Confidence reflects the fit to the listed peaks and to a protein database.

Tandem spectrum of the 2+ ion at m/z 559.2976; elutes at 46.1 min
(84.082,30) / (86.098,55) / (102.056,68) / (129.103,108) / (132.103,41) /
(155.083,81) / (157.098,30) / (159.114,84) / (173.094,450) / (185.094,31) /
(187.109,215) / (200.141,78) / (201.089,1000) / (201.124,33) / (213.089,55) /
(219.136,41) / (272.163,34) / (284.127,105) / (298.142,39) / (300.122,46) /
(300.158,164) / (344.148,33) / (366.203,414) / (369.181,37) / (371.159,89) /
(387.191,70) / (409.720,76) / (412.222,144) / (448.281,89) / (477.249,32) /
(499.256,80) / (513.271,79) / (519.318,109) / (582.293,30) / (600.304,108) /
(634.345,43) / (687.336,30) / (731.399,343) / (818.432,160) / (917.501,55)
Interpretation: AEVSPDAKTSL
Confidence in the match: almost certain, 99%
Other candidates: -
PTMs: none | Chemical formula: C47H80N12O19 | Calculated monoisotopic mass: 1116.5663 Da | Mass error: +12.9 ppm | Matched intensity: 91% | Cleavages seen: 8 of 10 | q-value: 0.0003 | Source protein: Very large A-kinase anchor protein (CRYBG3, Q68DQ2) | Residues: 633-643 | Organism: Homo sapiens | Neutral mass: 1116.581 Da | Order taken from the database: A1-E2, K8-T9
Peak annotations: 132.103 = y1 +L, 219.136 = y2 +S, 448.281 = y4 +KT, 519.318 = y5 +A, 634.345 = y6 +D, 731.399 = y7 +P, 366.203 = y7++, 818.432 = y8 +S, 409.720 = y8++, 917.501 = y9 +V, 201.089 = b2 +AE, 300.158 = b3 +V, 387.191 = b4 +S, 201.124 = y2-H2O, 369.181 = b4-H2O, 173.094 = a2, 272.163 = a3, 157.098 = internal SP-CO, 159.114 = internal VS-CO, 185.094 = internal SP, 187.109 = internal VS, 200.141 = internal AK, 213.089 = internal PD, 284.127 = internal PDA, 300.122 = internal SPD, 371.159 = internal SPDA, 412.222 = internal PDAK, 513.271 = internal PDAKT, 600.304 = internal PDAKTS, 84.082 = imm K-NH3, 86.098 = imm L/I, 102.056 = imm E

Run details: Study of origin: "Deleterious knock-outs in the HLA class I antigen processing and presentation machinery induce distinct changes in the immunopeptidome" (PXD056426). Species: Homo sapiens. Experimental condition: strain: HAP1; material: cultured cells; extract: HLA class I immunopeptides (W6/32 immunoprecipitation). The peptides were measured without protease digestion. The instrument was Q Exactive HF, and the fragmentation method was HCD.